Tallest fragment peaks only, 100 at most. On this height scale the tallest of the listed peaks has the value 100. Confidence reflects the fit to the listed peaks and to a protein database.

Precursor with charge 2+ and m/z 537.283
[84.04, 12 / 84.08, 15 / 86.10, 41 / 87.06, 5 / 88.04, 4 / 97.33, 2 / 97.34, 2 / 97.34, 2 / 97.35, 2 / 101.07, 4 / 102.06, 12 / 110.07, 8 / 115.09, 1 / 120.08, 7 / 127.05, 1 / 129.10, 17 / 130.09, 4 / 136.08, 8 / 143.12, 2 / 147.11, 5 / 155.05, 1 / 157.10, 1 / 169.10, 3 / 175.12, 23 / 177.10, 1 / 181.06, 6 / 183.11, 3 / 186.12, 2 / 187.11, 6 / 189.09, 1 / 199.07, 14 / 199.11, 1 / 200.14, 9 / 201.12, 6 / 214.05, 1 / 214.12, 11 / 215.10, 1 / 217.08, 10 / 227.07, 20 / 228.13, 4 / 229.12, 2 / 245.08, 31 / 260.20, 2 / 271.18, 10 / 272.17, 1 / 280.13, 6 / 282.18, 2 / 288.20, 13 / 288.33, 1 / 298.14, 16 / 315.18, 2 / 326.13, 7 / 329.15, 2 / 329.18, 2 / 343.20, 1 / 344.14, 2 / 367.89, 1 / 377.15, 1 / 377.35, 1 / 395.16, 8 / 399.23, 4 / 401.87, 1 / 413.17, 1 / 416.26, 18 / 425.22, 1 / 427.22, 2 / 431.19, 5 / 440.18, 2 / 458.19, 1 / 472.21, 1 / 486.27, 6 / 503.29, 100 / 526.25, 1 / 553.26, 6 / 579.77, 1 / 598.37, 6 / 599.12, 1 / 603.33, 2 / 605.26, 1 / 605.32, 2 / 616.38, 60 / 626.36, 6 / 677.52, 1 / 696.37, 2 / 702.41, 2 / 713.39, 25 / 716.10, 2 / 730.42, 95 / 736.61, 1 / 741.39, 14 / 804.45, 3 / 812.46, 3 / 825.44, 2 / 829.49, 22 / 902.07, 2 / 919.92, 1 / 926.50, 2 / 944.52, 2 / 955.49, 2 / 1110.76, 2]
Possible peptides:
1) EDVNLSQIR, confident, 99%
Formula: C44H76N14O17; Calculated monoisotopic mass: 1072.5513 Da; Cleavages seen: 8 of 8; Source protein: Coatomer subunit delta (A0A5K4F7M2); Organism: Schistosoma mansoni
Labelled peaks: 84.04 = imm E-H2O, 86.10 = imm L/I, 87.06 = imm N, 88.04 = imm D, 101.07 = imm Q, 102.06 = a_1, 175.12 = y_1, 183.11 = internal LS-H2O, 186.12 = internal VN-CO, 187.11 = internal DV-CO, 200.14 = internal NL-CO, 201.12 = internal LS, 214.12 = internal VN, 215.10 = internal DV, 217.08 = a_2, 227.07 = b_2-H2O, 228.13 = internal NL, 245.08 = b_2, 271.18 = y_2-NH3, 288.20 = y_2, 326.13 = b_3-H2O, 329.15 = internal DVN, 329.18 = internal LSQ, 344.14 = b_3, 399.23 = y_3-NH3, 416.26 = y_3, 440.18 = b_4-H2O, 458.19 = b_4, 486.27 = y_4-NH3, 503.29 = y_4, 553.26 = b_5-H2O, 598.37 = y_5-H2O, 616.38 = y_5, 713.39 = y_6-NH3, 730.42 = y_6, 812.46 = y_7-NH3, 829.49 = y_7, 926.50 = y_8-H2O, 944.52 = y_8

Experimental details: Organism: Schistosoma mansoni. The sample: material: esophageal fragment; time: adult, 45 days after mouse infection. Digestion protease: trypsin.